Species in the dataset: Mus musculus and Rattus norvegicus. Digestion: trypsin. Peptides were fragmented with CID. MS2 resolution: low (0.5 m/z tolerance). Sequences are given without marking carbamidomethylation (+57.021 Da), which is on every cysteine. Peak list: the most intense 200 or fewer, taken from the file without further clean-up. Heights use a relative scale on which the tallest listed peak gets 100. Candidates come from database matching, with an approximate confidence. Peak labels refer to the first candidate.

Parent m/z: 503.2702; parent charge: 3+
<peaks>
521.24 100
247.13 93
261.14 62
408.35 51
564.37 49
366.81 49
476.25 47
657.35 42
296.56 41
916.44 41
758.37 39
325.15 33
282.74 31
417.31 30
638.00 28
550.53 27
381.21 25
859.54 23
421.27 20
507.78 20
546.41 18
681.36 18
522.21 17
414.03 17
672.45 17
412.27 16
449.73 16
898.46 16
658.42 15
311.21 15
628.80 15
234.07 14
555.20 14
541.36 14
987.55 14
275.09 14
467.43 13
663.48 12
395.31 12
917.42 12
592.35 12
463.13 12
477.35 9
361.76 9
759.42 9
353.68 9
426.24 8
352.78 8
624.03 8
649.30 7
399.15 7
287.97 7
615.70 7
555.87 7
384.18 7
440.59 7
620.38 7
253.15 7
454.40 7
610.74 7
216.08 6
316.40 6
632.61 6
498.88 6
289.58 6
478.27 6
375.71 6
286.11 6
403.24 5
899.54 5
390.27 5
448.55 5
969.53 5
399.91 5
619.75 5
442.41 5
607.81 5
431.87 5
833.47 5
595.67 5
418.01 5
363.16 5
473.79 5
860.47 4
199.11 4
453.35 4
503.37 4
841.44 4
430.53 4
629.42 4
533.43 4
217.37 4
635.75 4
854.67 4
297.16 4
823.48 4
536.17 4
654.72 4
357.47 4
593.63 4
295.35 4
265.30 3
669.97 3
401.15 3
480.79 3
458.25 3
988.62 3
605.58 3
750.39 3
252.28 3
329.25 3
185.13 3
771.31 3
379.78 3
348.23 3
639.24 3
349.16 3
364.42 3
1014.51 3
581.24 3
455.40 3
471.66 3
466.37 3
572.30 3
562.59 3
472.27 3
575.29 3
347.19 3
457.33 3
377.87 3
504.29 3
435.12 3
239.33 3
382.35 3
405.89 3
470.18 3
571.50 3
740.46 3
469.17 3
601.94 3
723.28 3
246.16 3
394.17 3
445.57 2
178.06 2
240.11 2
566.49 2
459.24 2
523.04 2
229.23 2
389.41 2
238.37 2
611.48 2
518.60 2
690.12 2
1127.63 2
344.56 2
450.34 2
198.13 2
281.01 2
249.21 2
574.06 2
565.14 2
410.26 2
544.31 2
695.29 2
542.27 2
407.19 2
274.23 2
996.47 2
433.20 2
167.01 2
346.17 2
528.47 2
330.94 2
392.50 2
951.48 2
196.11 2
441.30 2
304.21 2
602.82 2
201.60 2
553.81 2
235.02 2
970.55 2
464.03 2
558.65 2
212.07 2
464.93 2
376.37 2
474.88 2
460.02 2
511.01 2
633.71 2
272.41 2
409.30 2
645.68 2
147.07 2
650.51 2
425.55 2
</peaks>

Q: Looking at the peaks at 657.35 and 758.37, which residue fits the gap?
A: The residue matching the gap of 101.02 is threonine (T), residue mass 101.05.

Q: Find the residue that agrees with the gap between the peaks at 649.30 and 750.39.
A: The difference is 101.09, which corresponds to threonine (T), residue mass 101.05.

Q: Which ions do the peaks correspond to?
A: 147.07: y1+ | 234.07: y2+ | 381.21: y3+ | 657.35: y5+ | 758.37: y6+ | 859.54: y7+ | 916.44: y8+ | 987.55: y9+ | 384.18: b4+ | 521.24: b5+ | 261.14: b5++ | 592.35: b6+ | 296.56: b6++ | 649.30: b7+ | 325.15: b7++ | 750.39: b8+ | 1014.51: b10+ | 507.78: b10++ | 1127.63: b11+ | 564.37: b11++ | 638.00: b12++ | 681.36: b13++ | 476.25: y4-H2O+ | 421.27: y7-H2O++ | 898.46: y8-H2O+ | 449.73: y8-H2O++ | 366.81: b8-H2O++ | 417.31: b9-H2O++ | 628.80: b12-H2O++ | 672.45: b13-H2O++ | 382.35: y3+ 13C | 477.35: y4-H2O+ 13C | 522.21: b5+ 13C | 658.42: y5+ 13C | 759.42: y6+ 13C | 860.47: y7+ 13C | 899.54: y8-H2O+ 13C | 917.42: y8+ 13C | 988.62: y9+ 13C

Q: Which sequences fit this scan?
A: LRGGHAGTTYIFSK
Assignment confidence: near certain, 99%

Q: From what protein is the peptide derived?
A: Neurexin-1-beta (Nrxn1, P0DI97, Mus musculus), residues 78 to 91; number of other genes with the same peptide: 1.

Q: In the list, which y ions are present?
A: y1, y2, y3, y5, y6, y7, y8 and y9.

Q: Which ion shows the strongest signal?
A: Peak m/z 521.24 -> b5+: the first 5 residues (LRGGH), charge 1+.